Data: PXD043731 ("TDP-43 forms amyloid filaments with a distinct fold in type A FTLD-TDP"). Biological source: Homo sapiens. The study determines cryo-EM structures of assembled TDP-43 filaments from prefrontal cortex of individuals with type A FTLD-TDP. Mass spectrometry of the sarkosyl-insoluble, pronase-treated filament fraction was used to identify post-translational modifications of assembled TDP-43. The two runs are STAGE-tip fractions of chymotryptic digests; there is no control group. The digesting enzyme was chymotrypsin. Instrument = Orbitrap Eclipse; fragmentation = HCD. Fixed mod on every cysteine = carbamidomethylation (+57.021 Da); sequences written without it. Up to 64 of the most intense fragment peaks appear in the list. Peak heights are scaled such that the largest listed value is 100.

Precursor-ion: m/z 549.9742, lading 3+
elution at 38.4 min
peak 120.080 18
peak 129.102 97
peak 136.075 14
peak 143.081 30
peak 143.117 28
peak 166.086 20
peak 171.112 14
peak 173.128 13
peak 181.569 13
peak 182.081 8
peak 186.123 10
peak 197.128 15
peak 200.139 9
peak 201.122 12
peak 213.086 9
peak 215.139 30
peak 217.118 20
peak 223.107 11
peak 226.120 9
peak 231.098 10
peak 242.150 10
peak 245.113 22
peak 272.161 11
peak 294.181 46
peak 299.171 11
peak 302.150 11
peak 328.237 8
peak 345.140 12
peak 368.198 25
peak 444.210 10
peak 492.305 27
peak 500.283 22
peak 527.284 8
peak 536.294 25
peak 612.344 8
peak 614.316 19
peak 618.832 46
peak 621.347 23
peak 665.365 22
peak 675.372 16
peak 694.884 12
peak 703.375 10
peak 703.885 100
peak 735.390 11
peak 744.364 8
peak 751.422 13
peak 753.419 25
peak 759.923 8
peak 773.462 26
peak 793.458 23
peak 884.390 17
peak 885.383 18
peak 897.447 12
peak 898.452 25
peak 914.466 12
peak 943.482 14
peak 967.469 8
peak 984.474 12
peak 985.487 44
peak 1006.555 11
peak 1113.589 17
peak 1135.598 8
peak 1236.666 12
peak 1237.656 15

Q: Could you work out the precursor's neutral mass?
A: 1646.901 Da, which is the difference m/z − 1.00728 multiplied by 3.

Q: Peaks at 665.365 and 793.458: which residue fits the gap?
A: Observed 128.093, residue mass 128.095, matched to lysine (K).

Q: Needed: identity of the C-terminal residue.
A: Residue: phenylalanine (F).

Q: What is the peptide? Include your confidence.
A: AAVGITENVKGDAKKF
Estimated confidence: secure, 99%

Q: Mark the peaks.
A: 120.080 immonium F, 143.081 b2, 166.086 y1, 242.150 b3, 272.161 internal GIT, 294.181 y2, 299.171 b4, 328.237 internal AKK, 345.140 internal TEN, 444.210 internal TENV, 618.832 y11++, 665.365 y6, 675.372 y12++, 694.884 y13-H2O++, 703.885 y13++, 753.419 y14++, 793.458 y7, 1135.598 y10, 1236.666 y11

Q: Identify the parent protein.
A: Guanine nucleotide exchange factor DBS (MCF2L, O15068), residues 897 to 912.

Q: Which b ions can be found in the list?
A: b2, b3 and b4.

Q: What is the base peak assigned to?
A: At m/z 703.885 the ion is y13++, which denotes the last 13 residues (GITENVKGDAKKF), charge 2+.